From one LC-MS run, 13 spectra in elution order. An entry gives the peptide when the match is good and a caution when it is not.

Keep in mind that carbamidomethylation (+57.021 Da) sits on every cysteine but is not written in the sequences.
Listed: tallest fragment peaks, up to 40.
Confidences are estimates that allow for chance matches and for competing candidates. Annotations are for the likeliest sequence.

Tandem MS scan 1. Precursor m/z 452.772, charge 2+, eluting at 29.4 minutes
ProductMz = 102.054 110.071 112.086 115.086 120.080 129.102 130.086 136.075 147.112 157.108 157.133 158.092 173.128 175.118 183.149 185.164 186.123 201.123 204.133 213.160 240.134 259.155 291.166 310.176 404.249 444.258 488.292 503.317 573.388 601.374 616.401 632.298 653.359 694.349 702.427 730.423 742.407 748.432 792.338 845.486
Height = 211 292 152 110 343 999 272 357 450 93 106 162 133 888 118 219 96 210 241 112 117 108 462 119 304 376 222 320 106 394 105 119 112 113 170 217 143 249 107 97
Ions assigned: 175.118 (y1), 748.432 (y6), 488.292 (b4), 601.374 (b5), 730.423 (b6), 157.108 (y1-H2O), 158.092 (y1-NH3), 573.388 (a5), 702.427 (a6), 444.258 (precursor-NH3²⁺), 102.054 (imm(E)), 112.086 (imm(R-NH3)), 120.080 (imm(F))
Likeliest peptide: RFLALER
Reliability: 90%
Theoretical neutral mass: 903.5290 Da
Observed mass: 903.529 Da
Cleavage: one end was not made by the enzyme

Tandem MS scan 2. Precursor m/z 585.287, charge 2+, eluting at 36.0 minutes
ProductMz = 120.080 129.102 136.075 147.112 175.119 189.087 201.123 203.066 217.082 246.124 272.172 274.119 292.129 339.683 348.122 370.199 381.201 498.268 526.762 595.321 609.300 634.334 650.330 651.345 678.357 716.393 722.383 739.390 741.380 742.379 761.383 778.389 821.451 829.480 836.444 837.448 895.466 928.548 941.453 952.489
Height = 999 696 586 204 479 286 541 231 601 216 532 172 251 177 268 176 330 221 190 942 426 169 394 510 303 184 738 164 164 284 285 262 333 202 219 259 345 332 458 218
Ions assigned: 175.119 (y1), 609.300 (y5), 722.383 (y6), 821.451 (y7), 952.489 (y8), 217.082 (b2), 348.122 (b3), 189.087 (a2), 136.075 (imm(Y))
Likeliest peptide: SEMVIYEAAR picked at isotope +1
Reliability: 99%
Theoretical neutral mass: 1167.5594 Da
Observed mass: 1168.559 Da (M+1 peak)

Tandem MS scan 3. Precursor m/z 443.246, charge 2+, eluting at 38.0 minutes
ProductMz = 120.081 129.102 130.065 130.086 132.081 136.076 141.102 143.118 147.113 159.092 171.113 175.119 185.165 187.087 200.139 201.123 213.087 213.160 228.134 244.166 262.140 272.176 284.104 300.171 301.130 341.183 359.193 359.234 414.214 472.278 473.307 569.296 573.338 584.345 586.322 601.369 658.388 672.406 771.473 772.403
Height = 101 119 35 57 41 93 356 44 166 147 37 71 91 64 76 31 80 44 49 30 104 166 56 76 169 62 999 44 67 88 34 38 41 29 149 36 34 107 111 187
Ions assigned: 147.113 (y1), 262.140 (y2), 359.193 (y3), 472.278 (y4), 586.322 (y5), 772.403 (y6), 300.171 (b2), 414.214 (b3), 129.102 (y1-H2O), 130.086 (y1-NH3), 341.183 (y3-H2O), 569.296 (y5-NH3), 272.176 (a2), 200.139 (internal-NI-CO), 213.087 (internal-PD), 228.134 (internal-NI), 301.130 (internal-WN), 159.092 (imm(W))
Likeliest peptide: LWNIPDK
Reliability: 90%
Theoretical neutral mass: 884.4756 Da
Observed mass: 884.477 Da

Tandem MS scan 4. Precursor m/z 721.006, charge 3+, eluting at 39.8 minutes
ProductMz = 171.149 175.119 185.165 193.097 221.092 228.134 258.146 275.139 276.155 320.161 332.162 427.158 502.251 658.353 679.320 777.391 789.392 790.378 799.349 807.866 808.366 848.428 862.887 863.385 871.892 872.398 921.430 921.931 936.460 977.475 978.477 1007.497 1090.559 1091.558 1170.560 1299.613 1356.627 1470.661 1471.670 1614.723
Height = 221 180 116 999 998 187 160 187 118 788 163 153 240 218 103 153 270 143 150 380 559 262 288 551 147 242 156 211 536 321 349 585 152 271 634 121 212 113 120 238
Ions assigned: nothing assigned
Likeliest peptide: not identified
Observed mass: 2159.996 Da

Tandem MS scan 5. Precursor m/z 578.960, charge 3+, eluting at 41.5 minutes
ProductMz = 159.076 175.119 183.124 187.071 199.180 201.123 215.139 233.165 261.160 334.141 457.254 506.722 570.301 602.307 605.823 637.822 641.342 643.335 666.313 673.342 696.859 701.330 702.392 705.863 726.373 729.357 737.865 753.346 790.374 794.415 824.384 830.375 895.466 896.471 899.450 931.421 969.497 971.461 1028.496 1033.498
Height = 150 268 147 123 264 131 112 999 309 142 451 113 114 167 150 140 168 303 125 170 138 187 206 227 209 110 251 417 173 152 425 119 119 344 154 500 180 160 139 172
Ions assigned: nothing assigned
Likeliest peptide: no peptide assigned
Observed mass: 1733.858 Da

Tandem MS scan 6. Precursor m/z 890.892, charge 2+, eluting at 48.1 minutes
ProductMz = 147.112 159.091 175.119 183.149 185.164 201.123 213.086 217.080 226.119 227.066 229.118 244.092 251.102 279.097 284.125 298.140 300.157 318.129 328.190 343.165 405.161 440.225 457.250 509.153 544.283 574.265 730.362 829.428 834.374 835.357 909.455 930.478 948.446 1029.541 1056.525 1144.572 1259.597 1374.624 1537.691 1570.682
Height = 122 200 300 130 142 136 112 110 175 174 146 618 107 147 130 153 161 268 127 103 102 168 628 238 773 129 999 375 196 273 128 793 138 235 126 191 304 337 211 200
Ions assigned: 175.119 (y1), 457.250 (y4), 544.283 (y5), 730.362 (y6), 829.428 (y7), 930.478 (y8), 1029.541 (y9), 1144.572 (y10), 1259.597 (y11), 1374.624 (y12), 1537.691 (y13), 244.092 (b2), 440.225 (y4-NH3), 227.066 (b2-NH3), 201.123 (internal-VT), 226.119 (internal-PQ), 251.102 (internal-YD-CO), 279.097 (internal-YD), 509.153 (internal-YDN[Deamidated]D), 159.091 (imm(W))
Likeliest peptide: N[Deamidated]QYDN[Deamidated]DVTVWSPQGR
Reliability: 90%
Other candidates: NQ[Deamidated]YDN[Deamidated]DVTVWSPQGR, probability 10%
Theoretical neutral mass: 1779.7700 Da
Observed mass: 1779.769 Da

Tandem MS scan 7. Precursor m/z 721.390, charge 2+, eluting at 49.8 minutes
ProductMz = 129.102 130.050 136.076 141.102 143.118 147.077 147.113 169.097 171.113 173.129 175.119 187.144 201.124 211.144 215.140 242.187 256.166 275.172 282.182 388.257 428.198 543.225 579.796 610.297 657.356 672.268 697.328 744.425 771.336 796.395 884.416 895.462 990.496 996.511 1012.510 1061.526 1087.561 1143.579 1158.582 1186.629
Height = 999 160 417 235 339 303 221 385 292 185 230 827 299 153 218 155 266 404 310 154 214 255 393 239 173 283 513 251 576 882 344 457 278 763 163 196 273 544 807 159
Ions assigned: 147.077 (y1), 275.172 (y2), 388.257 (y3), 990.496 (y8), 1061.526 (y9), 1158.582 (y10), 579.796 (y10²⁺), 171.113 (b2), 130.050 (y1-NH3), 143.118 (a2), 282.182 (internal-IPA), 428.198 (internal-PAMQ), 543.225 (internal-PAMQD), 672.268 (internal-PAMQDE)
Likeliest peptide: GLIPAMQDEVIKQ
Reliability: 98%
Theoretical neutral mass: 1440.7647 Da
Observed mass: 1440.765 Da
Cleavage: one end was not made by the enzyme

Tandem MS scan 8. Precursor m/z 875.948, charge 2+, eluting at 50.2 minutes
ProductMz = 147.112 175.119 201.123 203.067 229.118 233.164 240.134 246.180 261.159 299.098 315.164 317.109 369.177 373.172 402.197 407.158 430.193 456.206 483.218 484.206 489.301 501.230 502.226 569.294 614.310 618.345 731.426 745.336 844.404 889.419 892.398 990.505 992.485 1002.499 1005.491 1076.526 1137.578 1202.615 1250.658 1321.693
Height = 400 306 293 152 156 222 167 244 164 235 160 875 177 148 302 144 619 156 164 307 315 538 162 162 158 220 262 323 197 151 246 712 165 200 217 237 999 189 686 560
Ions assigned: 147.112 (y1), 246.180 (y2), 489.301 (y4), 618.345 (y5), 731.426 (y6), 990.505 (y9), 1137.578 (y10), 569.294 (y10²⁺), 1250.658 (y11), 1321.693 (y12), 203.067 (b2), 317.109 (b3), 430.193 (b4), 501.230 (b5), 614.310 (b6), 299.098 (b3-H2O), 483.218 (b5-H2O), 484.206 (b5-NH3), 402.197 (a4), 201.123 (internal-DL-CO), 229.118 (internal-DL), 233.164 (internal-LF-CO), 261.159 (internal-LF), 315.164 (internal-SNL), 373.172 (internal-EKN[Deamidated])
Likeliest peptide: DSNLALFGSDLEKN[Deamidated]VK
Reliability: 98%
Theoretical neutral mass: 1749.8785 Da
Observed mass: 1749.881 Da

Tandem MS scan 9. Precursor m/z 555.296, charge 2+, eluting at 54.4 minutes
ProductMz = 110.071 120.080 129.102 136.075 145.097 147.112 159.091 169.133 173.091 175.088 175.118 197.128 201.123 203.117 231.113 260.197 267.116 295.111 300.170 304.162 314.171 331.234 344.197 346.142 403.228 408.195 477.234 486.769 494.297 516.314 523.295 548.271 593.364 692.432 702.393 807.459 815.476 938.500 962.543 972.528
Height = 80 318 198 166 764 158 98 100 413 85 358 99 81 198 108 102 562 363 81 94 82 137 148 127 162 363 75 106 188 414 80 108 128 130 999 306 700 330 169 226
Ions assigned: nothing assigned
Likeliest peptide: not identified
Observed mass: 1108.577 Da

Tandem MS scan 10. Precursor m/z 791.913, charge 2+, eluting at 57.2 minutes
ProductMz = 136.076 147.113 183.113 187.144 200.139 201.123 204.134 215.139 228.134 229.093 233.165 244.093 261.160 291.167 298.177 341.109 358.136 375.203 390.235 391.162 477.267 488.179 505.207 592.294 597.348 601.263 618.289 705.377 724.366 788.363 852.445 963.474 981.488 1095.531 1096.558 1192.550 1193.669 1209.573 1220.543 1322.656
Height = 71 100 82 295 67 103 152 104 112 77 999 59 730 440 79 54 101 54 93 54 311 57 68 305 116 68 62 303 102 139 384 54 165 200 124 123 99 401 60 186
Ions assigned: nothing assigned
Likeliest peptide: no reliable match
Observed mass: 1581.811 Da

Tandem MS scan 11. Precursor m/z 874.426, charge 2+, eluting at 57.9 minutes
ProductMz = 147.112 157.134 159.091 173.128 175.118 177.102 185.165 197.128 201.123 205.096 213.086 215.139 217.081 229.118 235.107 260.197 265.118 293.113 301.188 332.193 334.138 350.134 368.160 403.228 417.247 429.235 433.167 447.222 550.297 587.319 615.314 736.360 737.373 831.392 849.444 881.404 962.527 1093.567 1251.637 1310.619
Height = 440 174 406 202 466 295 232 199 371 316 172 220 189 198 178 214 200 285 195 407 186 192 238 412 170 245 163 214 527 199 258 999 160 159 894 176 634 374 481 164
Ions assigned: nothing assigned
Likeliest peptide: not identified
Observed mass: 1746.837 Da

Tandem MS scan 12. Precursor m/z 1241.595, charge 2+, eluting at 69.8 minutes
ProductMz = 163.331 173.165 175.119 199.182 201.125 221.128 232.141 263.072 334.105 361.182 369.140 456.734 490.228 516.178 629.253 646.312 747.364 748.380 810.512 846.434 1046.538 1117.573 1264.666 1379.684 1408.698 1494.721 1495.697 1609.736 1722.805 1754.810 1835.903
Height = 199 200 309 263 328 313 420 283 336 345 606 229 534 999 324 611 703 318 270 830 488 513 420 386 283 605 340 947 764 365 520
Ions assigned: 175.119 (y1), 232.141 (y2), 361.182 (y3), 490.228 (y4), 646.312 (y6), 747.364 (y7), 846.434 (y8), 1046.538 (y10), 1117.573 (y11), 1264.666 (y12), 1379.684 (y13), 1494.721 (y14), 1609.736 (y15), 1722.805 (y16), 1835.903 (b17), 369.140 (b4-NH3), 516.178 (b5-NH3), 629.253 (b6-NH3), 201.125 (internal-SI), 263.072 (internal-DM[Oxidation]), 334.105 (internal-ADM[Oxidation])
Likeliest peptide: QAADM[Oxidation]ILLDDN[Deamidated]FASIVTGVEEGR picked at isotope +1
Reliability: 60%
Other candidates: Q[Deamidated]AADM[Oxidation]ILLDDN[Deamidated]FASIVTGVEEGR, probability 30%
Observed mass: 2481.175 Da (M+1 peak)

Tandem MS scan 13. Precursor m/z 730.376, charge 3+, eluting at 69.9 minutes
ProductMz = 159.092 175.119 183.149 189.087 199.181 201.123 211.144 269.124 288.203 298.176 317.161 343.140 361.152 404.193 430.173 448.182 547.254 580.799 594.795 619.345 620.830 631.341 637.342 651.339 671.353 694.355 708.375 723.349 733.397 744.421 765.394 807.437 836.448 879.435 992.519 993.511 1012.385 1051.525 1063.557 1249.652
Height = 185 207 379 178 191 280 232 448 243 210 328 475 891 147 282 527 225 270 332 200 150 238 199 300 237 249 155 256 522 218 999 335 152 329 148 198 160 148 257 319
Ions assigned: 175.119 (y1), 288.203 (y2), 637.342 (y5), 708.375 (y6), 1051.525 (y9), 1249.652 (b10), 733.397 (y12-H2O²⁺)
Likeliest peptide: QIVSEM[Oxidation]LRYLETADYAIR picked at isotope +2
Reliability: 35%
Other candidates: GPALRYGSRDDLVAGPGFGGAR, probability 10%
Observed mass: 2188.106 Da (M+2 peak)

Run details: Sample details: organism: Dichocoenia stokesii; material: coral nubbin (tissue with skeleton). The proteins underwent trypsin digestion. The mass spectrometer was Orbitrap Fusion Lumos.